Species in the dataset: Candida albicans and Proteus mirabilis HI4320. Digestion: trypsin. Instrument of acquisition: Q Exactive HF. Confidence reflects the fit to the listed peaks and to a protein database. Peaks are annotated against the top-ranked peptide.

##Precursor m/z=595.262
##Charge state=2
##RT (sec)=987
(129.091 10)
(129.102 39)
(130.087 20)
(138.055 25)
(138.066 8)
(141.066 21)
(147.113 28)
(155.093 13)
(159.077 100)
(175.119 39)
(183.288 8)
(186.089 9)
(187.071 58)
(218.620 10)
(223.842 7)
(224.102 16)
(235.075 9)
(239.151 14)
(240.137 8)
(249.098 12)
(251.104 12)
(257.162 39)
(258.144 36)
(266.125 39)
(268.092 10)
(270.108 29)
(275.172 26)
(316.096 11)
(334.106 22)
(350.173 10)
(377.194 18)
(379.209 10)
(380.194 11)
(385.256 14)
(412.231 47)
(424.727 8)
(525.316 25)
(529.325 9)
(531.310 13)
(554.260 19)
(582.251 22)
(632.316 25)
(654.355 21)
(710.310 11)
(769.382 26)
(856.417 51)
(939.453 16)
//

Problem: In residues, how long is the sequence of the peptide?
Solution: A total of 10 residues.

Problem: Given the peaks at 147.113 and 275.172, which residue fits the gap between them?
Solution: The peaks are 128.059 apart, matching glutamine (Q) with residue mass 128.059.

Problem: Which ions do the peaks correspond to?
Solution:
mz,ion
147.113,y1
275.172,y2
412.231,y3
525.316,y4
654.355,y5
769.382,y6
856.417,y7
187.071,b2
334.106,b3
129.102,y1-H2O
130.087,y1-NH3
257.162,y2-H2O
258.144,y2-NH3
939.453,y8-CH4SO
270.108,b3-CH4SO
316.096,b3-H2O
159.077,a2
235.075,M[Oxidation]S internal
266.125,HQ internal
379.209,LHQ internal
380.194,ELH internal

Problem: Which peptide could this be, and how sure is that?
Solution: DAM[Oxidation]SDELHQK
Assignment confidence: 0.99
Close rivals: none close

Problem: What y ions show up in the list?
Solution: y1, y2, y3, y4, y5, y6 and y7.

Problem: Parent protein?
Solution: Lysine--tRNA ligase (lysS, B4F0M6, Proteus mirabilis), residues 42 to 51.

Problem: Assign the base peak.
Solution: The peak at m/z 159.077 comes from a2, that is, the first 2 residues (DA), charge 1+, minus CO.

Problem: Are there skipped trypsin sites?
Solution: Zero.